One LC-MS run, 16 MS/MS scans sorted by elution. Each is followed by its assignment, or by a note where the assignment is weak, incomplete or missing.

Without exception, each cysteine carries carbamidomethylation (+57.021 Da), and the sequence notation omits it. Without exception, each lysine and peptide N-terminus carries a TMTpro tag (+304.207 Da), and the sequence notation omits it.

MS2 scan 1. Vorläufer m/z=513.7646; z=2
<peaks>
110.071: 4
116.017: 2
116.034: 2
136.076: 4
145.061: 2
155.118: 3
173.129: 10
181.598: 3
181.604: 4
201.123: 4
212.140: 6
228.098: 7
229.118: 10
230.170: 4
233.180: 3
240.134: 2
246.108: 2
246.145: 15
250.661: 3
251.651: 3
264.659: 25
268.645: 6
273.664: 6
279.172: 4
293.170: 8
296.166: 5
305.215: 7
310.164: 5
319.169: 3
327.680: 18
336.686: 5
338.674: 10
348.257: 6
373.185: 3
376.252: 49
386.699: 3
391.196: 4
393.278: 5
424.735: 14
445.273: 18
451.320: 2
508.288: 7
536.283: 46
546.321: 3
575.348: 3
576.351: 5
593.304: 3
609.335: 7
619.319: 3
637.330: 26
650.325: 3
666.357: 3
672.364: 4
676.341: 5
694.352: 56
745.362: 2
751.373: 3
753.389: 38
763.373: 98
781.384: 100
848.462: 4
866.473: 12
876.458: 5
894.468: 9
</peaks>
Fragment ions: 246.145 [y2], 376.252 [b1], 536.283 [b2], 637.330 [b3], 694.352 [b4], 781.384 [b5], 894.468 [b6], 116.034 [y1-NH3], 229.118 [y2-NH3], 619.319 [b3-H2O], 676.341 [b4-H2O], 763.373 [b5-H2O], 876.458 [b6-H2O], 348.257 [a1], 508.288 [a2], 609.335 [a3], 666.357 [a4], 753.389 [a5], 866.473 [a6], 145.061 [int GS], 173.129 [int SL-CO], 201.123 [int SL], 228.098 [int TGS-H2O], 246.108 [int TGS], 305.215 [whole tag]
Rank 1: ACTGSLN (very high, 99%)

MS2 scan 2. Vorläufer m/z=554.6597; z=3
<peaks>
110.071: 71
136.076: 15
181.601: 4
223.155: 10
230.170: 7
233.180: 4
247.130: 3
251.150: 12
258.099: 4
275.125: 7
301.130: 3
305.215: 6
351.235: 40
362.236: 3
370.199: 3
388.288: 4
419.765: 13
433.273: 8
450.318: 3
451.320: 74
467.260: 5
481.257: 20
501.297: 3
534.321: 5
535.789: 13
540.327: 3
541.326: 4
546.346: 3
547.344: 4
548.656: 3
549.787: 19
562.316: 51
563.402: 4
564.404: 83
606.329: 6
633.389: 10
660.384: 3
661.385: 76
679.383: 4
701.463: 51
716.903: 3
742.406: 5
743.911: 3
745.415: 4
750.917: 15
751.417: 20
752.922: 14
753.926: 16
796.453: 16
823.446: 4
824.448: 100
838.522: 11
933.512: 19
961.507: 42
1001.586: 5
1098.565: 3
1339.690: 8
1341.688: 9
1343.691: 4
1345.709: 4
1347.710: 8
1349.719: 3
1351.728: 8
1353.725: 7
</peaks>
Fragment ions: 451.320 [y1], 564.404 [y2], 701.463 [y3], 351.235 [y3^2+], 838.522 [y4], 419.765 [y4^2+], 1001.586 [y5], 501.297 [y5^2+], 362.236 [b1], 433.273 [b2], 562.316 [b3], 661.385 [b4], 824.448 [b5], 961.507 [b6], 481.257 [b6^2+], 1098.565 [b7], 549.787 [b7^2+], 606.329 [b8^2+], 534.321 [a3], 633.389 [a4], 796.453 [a5], 933.512 [a6], 548.656 [precursor-H2O^3+], 223.155 [int HL-CO], 247.130 [int HH-CO], 251.150 [int HL], 275.125 [int HH], 301.130 [int YH], 110.071 [imm(H)], 136.076 [imm(Y)], 305.215 [whole tag]
Rank 1: GAEVYHHLK (very high, 99%)

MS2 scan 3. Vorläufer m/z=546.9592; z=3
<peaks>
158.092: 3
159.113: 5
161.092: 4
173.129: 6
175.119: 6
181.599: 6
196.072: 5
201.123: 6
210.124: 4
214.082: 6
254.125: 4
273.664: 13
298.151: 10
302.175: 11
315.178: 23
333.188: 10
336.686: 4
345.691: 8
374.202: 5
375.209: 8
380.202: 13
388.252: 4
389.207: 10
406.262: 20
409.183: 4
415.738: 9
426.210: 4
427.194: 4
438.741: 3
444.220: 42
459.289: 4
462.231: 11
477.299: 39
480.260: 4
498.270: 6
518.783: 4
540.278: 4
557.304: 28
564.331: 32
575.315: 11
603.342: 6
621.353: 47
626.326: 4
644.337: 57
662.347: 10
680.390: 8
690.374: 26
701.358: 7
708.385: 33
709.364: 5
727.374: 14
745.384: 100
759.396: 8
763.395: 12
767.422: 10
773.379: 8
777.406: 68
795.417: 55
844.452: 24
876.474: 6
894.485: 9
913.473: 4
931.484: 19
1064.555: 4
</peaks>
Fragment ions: 175.119 [y1], 315.178 [y3], 158.092 [y3^2+], 444.220 [y4], 557.304 [y5], 644.337 [y6], 745.384 [y7], 844.452 [y8], 931.484 [y9], 406.262 [b1], 477.299 [b2], 564.331 [b3], 621.353 [b4], 708.385 [b5], 795.417 [b6], 894.485 [b7], 298.151 [y3-NH3], 426.210 [y4-H2O], 427.194 [y4-NH3], 540.278 [y5-NH3], 626.326 [y6-H2O], 727.374 [y7-H2O], 913.473 [y9-H2O], 459.289 [b2-H2O], 603.342 [b4-H2O], 690.374 [b5-H2O], 777.406 [b6-H2O], 876.474 [b7-H2O], 1064.555 [b9-H2O], 680.390 [a5], 767.422 [a6], 173.129 [int VT-CO], 201.123 [int VT]
Rank 1: TASGSSVTSLEGT[Dehydrated]R (moderate, 75%) / TASGSSVTSLE[Dehydrated]GTR (very low, 15%)

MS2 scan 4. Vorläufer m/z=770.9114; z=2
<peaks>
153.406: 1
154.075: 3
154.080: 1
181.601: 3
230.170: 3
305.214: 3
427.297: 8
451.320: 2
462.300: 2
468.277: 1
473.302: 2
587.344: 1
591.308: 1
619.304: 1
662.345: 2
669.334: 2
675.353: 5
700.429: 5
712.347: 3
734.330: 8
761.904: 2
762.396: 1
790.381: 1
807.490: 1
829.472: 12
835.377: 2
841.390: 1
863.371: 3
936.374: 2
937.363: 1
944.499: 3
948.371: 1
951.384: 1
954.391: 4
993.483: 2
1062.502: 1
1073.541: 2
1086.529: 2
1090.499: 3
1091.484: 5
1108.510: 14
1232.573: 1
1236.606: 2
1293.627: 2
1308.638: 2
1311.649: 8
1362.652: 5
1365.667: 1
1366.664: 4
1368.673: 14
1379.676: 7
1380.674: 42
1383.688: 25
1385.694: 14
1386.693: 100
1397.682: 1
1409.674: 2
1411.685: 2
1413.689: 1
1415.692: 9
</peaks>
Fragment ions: none
Rank 1: not identified

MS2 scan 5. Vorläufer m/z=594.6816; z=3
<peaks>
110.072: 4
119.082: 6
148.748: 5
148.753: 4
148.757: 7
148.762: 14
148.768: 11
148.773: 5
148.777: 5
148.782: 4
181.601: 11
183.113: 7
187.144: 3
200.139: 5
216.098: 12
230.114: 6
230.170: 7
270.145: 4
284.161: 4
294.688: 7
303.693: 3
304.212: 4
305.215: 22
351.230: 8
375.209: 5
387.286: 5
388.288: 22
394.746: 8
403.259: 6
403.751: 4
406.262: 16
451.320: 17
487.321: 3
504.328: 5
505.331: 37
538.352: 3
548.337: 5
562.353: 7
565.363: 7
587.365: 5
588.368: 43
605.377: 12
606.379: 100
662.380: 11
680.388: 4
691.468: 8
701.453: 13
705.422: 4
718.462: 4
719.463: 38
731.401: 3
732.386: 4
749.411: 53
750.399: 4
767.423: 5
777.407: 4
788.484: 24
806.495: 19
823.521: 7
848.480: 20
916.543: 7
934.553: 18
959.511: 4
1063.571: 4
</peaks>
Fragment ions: none
Rank 1: unknown

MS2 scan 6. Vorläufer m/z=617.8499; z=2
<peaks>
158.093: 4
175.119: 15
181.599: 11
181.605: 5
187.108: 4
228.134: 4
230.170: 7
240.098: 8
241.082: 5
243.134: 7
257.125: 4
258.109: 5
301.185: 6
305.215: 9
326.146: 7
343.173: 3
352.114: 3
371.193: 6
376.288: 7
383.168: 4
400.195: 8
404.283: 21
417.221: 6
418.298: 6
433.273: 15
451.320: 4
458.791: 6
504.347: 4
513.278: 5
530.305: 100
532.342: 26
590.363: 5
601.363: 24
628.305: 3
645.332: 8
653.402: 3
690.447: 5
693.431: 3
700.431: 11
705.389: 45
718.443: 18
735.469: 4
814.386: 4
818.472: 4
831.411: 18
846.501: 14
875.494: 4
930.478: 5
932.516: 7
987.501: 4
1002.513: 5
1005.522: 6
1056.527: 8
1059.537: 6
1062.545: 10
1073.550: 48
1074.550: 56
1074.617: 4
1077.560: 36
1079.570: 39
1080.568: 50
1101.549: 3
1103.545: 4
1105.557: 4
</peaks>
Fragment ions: 175.119 [y1], 417.221 [y4], 530.305 [y5], 645.332 [y6], 831.411 [y7], 404.283 [b1], 590.363 [b2], 705.389 [b3], 818.472 [b4], 875.494 [b5], 932.516 [b6], 158.093 [y1-NH3], 343.173 [y3-NH3], 400.195 [y4-NH3], 513.278 [y5-NH3], 628.305 [y6-NH3], 814.386 [y7-NH3], 376.288 [a1], 228.134 [int IGG], 305.215 [whole tag]
Rank 1: VWDIGGQR (very high, 99%)

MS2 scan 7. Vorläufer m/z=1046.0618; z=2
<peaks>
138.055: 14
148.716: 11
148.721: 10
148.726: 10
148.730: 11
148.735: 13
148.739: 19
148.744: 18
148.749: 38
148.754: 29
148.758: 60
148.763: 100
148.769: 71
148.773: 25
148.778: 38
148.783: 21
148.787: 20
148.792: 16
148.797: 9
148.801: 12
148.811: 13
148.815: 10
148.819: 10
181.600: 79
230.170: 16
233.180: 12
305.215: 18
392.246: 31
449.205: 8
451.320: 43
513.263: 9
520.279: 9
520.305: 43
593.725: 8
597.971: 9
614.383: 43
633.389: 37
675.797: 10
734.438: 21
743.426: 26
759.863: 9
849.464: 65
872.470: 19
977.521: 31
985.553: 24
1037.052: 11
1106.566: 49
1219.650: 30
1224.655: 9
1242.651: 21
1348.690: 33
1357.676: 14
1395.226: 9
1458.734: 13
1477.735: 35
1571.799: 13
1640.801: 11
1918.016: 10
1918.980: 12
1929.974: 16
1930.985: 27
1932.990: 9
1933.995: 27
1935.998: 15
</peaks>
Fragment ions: 451.320 [y1], 614.383 [y2], 743.426 [y3], 872.470 [y4], 985.553 [y5], 1242.651 [y7], 1357.676 [y8], 1458.734 [y9], 1571.799 [y10], 392.246 [b1], 520.305 [b2], 633.389 [b3], 734.438 [b4], 849.464 [b5], 977.521 [b6], 1106.566 [b7], 1219.650 [b8], 1348.690 [b9], 1477.735 [b10], 1640.801 [b11], 1224.655 [y7-H2O], 1037.052 [precursor-H2O^2+], 305.215 [whole tag]
Rank 1: SQLTDQELEEYK (very high, 99%)

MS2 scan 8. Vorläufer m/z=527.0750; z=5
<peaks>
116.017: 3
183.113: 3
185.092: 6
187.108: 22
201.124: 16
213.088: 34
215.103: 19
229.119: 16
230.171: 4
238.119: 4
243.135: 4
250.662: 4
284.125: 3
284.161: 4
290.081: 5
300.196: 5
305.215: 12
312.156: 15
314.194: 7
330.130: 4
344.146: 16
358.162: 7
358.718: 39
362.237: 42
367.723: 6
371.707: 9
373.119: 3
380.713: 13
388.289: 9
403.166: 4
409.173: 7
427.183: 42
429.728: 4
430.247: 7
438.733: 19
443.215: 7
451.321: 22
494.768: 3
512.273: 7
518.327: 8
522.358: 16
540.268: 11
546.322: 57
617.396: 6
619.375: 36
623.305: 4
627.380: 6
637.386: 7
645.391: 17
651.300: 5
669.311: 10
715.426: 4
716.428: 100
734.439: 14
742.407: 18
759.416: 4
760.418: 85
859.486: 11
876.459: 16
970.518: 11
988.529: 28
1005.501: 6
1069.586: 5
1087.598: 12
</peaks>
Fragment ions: none
Rank 1: no reliable match

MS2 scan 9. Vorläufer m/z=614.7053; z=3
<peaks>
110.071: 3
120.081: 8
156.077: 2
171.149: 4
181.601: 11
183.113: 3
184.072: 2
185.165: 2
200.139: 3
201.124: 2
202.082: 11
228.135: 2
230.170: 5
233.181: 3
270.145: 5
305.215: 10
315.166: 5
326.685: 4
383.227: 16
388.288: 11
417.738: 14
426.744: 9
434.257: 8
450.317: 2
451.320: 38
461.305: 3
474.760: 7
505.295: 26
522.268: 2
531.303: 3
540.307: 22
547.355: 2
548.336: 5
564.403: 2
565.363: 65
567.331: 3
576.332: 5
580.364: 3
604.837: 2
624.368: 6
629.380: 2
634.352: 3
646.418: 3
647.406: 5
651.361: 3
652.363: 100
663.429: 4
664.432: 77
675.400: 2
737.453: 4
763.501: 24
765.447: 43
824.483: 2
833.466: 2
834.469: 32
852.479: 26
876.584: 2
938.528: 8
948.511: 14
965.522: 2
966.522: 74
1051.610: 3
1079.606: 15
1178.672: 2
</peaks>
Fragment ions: 451.320 [y1], 565.363 [y2], 664.432 [y3], 763.501 [y4], 876.584 [y5], 434.257 [b1], 505.295 [b2], 652.363 [b3], 765.447 [b4], 852.479 [b5], 966.522 [b6], 1079.606 [b7], 1178.672 [b8], 547.355 [y2-H2O], 548.336 [y2-NH3], 646.418 [y3-H2O], 647.406 [y3-NH3], 634.352 [b3-H2O], 834.469 [b5-H2O], 948.511 [b6-H2O], 624.368 [a3], 737.453 [a4], 824.483 [a5], 938.528 [a6], 1051.610 [a7], 183.113 [int LS-H2O], 184.072 [int SN-H2O], 200.139 [int NL-CO], 201.124 [int LS], 202.082 [int SN], 228.135 [int NL], 315.166 [int LSN], 120.081 [imm(F)], 305.215 [whole tag]
Rank 1: EAFLSNLVVNK (very high, 99%)

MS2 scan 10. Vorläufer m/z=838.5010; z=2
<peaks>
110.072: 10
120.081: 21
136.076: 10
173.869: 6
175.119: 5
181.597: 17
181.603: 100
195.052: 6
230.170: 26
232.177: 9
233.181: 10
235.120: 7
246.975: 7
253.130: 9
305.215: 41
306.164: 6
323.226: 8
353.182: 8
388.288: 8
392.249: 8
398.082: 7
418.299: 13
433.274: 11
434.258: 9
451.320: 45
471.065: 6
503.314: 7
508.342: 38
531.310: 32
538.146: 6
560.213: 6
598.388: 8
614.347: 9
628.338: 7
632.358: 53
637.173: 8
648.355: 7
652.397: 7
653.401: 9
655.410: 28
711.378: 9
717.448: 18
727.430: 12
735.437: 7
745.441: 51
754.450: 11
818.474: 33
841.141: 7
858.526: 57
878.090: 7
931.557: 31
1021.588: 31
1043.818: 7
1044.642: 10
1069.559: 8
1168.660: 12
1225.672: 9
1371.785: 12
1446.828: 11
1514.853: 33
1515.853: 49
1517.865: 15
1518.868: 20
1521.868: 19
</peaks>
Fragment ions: 451.320 [y1], 508.342 [y2], 655.410 [y3], 818.474 [y4], 931.557 [y5], 1044.642 [y6], 531.310 [b2], 632.358 [b3], 745.441 [b4], 858.526 [b5], 1021.588 [b6], 1168.660 [b7], 1225.672 [b8], 614.347 [b3-H2O], 727.430 [b4-H2O], 503.314 [a2], 717.448 [a4], 120.081 [imm(F)], 136.076 [imm(Y)], 305.215 [whole tag]
Rank 1: PETILYFGK (very high, 99%)

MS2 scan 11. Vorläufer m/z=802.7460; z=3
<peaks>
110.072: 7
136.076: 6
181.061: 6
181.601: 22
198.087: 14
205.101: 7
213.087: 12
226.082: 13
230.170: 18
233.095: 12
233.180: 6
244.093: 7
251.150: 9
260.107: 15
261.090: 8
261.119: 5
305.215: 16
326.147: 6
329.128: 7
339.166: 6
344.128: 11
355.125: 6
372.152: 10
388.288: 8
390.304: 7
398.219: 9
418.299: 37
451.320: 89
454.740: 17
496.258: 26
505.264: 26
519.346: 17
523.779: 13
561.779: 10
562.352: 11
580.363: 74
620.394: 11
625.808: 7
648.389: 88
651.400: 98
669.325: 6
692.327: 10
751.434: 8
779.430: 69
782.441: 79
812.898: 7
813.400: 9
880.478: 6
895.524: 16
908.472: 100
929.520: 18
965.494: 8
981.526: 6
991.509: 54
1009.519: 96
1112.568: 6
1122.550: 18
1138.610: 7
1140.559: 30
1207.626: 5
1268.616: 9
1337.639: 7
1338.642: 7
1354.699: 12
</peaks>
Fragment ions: 451.320 [y1], 580.363 [y2], 651.400 [y3], 782.441 [y4], 895.524 [y5], 1138.610 [y7], 418.299 [b1], 519.346 [b2], 648.389 [b3], 779.430 [b4], 908.472 [b5], 1009.519 [b6], 1140.559 [b7], 1268.616 [b8], 562.352 [y2-H2O], 991.509 [b6-H2O], 1122.550 [b7-H2O], 390.304 [a1], 620.394 [a3], 751.434 [a4], 880.478 [a5], 981.526 [a6], 1112.568 [a7], 205.101 [int TM-CO], 226.082 [int QS[Formyl]-H2O], 233.095 [int TM], 244.093 [int QS[Formyl]], 260.107 [int MQ], 261.090 [int EM], 372.152 [int QS[Formyl]Q], 305.215 [whole tag]
Rank 1: LTEMETMQS[Formyl]QLMAEK (high, 90%)

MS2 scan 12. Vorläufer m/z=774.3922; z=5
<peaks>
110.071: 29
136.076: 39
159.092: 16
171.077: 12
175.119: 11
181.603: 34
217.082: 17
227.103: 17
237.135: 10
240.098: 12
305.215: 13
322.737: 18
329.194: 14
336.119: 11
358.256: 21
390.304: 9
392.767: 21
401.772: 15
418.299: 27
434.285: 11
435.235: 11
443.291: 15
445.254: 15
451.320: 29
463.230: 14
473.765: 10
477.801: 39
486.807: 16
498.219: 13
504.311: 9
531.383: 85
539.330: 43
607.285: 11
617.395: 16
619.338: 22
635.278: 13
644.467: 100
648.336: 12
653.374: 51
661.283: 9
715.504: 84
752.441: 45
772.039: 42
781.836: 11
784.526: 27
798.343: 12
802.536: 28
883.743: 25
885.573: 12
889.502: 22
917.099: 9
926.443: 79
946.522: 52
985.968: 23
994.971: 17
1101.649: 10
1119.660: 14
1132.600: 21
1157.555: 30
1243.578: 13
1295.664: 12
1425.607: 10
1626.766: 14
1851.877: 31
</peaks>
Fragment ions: 175.119 [y1], 329.194 [y3], 539.330 [y5], 653.374 [y6], 752.441 [y7], 889.502 [y8], 445.254 [y8^2+], 946.522 [y9], 473.765 [y9^2+], 1132.600 [y10], 1295.664 [y11], 648.336 [y11^2+], 1626.766 [y14], 1851.877 [y16], 926.443 [y16^2+], 994.971 [y17^2+], 1157.555 [y20^2+], 772.039 [y20^3+], 1243.578 [y22^2+], 883.743 [y23^3+], 418.299 [b1], 531.383 [b2], 644.467 [b3], 715.504 [b4], 802.536 [b5], 1119.660 [b8], 985.968 [y17-H2O^2+], 784.526 [b5-H2O], 885.573 [b6-H2O], 1101.649 [b8-H2O], 390.304 [a1], 217.082 [int SE], 227.103 [int PE], 237.135 [int VH], 336.119 [int YGD], 463.230 [int PEVH], 110.071 [imm(H)], 136.076 [imm(Y)], 159.092 [imm(W)], 305.215 [whole tag]
Rank 1: LLLASTSEVYGDPEVHPQSEDYWGHVNPIGPR picked at isotope +1 (very high, 99%)

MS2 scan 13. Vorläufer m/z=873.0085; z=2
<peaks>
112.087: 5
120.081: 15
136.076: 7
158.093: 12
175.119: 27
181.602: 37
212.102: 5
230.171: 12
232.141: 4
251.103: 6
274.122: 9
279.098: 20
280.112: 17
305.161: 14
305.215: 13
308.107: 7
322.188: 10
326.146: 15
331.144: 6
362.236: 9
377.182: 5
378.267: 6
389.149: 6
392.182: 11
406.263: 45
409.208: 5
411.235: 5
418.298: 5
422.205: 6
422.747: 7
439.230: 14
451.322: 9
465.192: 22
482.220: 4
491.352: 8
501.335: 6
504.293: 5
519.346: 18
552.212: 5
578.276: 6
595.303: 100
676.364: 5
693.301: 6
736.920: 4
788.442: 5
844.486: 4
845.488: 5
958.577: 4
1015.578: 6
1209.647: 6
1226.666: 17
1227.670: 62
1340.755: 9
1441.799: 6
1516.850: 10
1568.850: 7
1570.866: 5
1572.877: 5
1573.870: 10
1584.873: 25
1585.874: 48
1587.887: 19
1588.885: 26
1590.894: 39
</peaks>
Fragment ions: 175.119 [y1], 232.141 [y2], 788.442 [y7], 1015.578 [y9], 1226.666 [y11], 406.263 [b1], 519.346 [b2], 844.486 [b5], 158.093 [y1-NH3], 1209.647 [y11-NH3], 501.335 [b2-H2O], 378.267 [a1], 491.352 [a2], 112.087 [imm(R-NH3)], 305.215 [whole tag]
Rank 1: TIPNNLIGCIIGR (very high, 99%)

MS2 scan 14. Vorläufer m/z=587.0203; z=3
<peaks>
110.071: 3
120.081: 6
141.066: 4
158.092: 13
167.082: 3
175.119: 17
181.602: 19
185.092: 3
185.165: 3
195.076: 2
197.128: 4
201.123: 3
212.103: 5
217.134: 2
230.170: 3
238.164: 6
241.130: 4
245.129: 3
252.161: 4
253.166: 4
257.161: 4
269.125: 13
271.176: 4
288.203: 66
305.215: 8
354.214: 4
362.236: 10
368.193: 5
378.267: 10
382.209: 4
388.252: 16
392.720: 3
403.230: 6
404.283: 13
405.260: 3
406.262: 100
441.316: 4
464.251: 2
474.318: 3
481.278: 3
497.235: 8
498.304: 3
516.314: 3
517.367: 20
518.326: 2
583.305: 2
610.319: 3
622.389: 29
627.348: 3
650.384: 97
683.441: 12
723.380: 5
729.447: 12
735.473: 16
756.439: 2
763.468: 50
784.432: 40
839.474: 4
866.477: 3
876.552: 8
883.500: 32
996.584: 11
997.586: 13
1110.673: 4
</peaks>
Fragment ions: 175.119 [y1], 288.203 [y2], 403.230 [y3], 516.314 [y4], 784.432 [y7], 392.720 [y7^2+], 883.500 [y8], 996.584 [y9], 406.262 [b1], 650.384 [b3], 763.468 [b4], 876.552 [b5], 158.092 [y1-NH3], 271.176 [y2-NH3], 498.304 [y4-H2O], 627.348 [y5-NH3], 866.477 [y8-NH3], 378.267 [a1], 622.389 [a3], 735.473 [a4], 141.066 [int GT[Dehydrated]], 212.103 [int T[Dehydrated]Q], 217.134 [int PF-CO], 245.129 [int PF], 269.125 [int GT[Dehydrated]Q], 368.193 [int VGT[Dehydrated]Q], 382.209 [int GT[Dehydrated]QI], 120.081 [imm(F)], 305.215 [whole tag], 997.586 [y9 isotope]
Rank 1: TPFLLVGT[Dehydrated]QIDLR (high, 85%) / something unlisted (very low, 15%)

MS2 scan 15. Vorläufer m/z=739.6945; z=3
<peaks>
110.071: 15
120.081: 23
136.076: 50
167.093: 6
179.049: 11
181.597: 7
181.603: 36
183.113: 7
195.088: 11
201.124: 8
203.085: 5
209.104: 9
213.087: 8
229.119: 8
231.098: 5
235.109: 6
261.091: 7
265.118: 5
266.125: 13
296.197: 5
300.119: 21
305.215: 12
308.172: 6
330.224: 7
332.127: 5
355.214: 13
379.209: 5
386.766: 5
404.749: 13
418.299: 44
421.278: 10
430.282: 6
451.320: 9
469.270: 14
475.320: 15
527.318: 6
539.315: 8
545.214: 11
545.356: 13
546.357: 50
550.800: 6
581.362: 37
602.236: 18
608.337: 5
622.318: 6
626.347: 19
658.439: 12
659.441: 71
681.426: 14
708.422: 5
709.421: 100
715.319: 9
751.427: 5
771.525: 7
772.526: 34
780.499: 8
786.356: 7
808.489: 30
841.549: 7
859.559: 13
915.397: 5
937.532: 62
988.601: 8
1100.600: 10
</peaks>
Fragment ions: 179.049 [y1], 545.214 [y5], 602.236 [y6], 715.319 [y7], 786.356 [y8], 915.397 [y9], 418.299 [b1], 581.362 [b2], 709.421 [b3], 808.489 [b4], 937.532 [b5], 1100.600 [b6], 681.426 [a3], 780.499 [a4], 167.093 [int GH-CO], 195.088 [int GH], 201.124 [int VE-CO], 203.085 [int AM], 209.104 [int HA], 229.119 [int VE], 235.109 [int YA], 261.091 [int ME], 266.125 [int GHA], 308.172 [int IGH], 332.127 [int AME], 379.209 [int AIGH], 110.071 [imm(H)], 136.076 [imm(Y)], 305.215 [whole tag]
Rank 1: LYQVEYAMEAIGHAGTC (very high, 99%)

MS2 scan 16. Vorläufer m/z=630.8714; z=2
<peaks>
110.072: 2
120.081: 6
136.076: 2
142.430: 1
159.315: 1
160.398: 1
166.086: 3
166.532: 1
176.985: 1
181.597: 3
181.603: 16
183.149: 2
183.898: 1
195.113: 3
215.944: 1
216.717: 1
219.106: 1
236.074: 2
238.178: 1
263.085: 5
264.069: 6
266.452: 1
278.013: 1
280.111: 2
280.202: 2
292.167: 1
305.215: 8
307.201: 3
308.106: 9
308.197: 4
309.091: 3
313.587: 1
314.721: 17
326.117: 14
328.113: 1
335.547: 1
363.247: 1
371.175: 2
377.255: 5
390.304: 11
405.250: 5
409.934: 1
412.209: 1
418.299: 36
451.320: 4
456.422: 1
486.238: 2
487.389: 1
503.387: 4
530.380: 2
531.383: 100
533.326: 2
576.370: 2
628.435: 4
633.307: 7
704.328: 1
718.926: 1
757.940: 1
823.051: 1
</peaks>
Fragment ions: 166.086 [y1], 326.117 [y2], 633.307 [y5], 418.299 [b1], 531.383 [b2], 628.435 [b3], 308.106 [y2-H2O], 390.304 [a1], 503.387 [a2], 195.113 [int PP], 292.167 [int PPP], 308.197 [int LPP], 371.175 [int PIC], 405.250 [int LPPP], 120.081 [imm(F)], 305.215 [whole tag]
Rank 1: LLPPPICF (high, 95%)

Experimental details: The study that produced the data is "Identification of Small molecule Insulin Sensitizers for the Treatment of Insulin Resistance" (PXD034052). The sample was obtained from Mus musculus. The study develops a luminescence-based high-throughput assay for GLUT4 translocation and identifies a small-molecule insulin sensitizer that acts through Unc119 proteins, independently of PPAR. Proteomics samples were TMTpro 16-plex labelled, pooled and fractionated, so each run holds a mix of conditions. Sample details: multiplex: pooled TMTpro-16plex channels of mixed experimental conditions. Peptides were produced with trypsin as the protease. Instrument: Orbitrap Eclipse; fragmentation: HCD.